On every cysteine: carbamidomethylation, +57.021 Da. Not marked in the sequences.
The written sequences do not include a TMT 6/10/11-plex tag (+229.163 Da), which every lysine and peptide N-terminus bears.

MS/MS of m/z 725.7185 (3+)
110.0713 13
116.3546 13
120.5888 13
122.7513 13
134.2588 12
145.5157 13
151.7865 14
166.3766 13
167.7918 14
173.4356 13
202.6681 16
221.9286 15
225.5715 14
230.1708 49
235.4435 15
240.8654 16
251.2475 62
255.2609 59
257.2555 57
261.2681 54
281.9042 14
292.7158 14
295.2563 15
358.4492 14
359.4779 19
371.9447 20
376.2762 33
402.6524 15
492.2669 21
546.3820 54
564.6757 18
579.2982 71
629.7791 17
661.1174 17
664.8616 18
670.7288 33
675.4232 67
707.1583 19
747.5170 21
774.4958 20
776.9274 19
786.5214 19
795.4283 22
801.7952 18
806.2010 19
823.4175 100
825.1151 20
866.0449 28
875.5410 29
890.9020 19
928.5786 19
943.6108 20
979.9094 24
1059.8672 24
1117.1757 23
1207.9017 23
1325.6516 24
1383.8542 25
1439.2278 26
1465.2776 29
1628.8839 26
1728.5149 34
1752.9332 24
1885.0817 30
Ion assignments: 230.1708: cleaved tag, 376.2762: y1, 492.2669: b2, 546.3820: y3, 579.2982: b3, 675.4232: y4, 774.4958: y5, 795.4283: a5, 823.4175: b5, 875.5410: y6
Candidate: DFSPFM[Oxidation]SSGVTVEGIK 99%
Modified residues: oxidation on M6
Formula: C92[13C]8H157N19[15N]2O30S
Precursor mass error: +0.1 ppm
Explained intensity: 28%
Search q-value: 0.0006
Measured neutral mass: 2174.134 Da
Order not fixed by the main ion series: D1-F2, P4-F5, M6-V10, G14-I15

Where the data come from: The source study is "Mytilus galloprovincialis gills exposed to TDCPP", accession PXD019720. The sample was taken from Mytilus galloprovincialis. The proteins had been digested by trypsin. Instrument = LTQ Orbitrap Elite.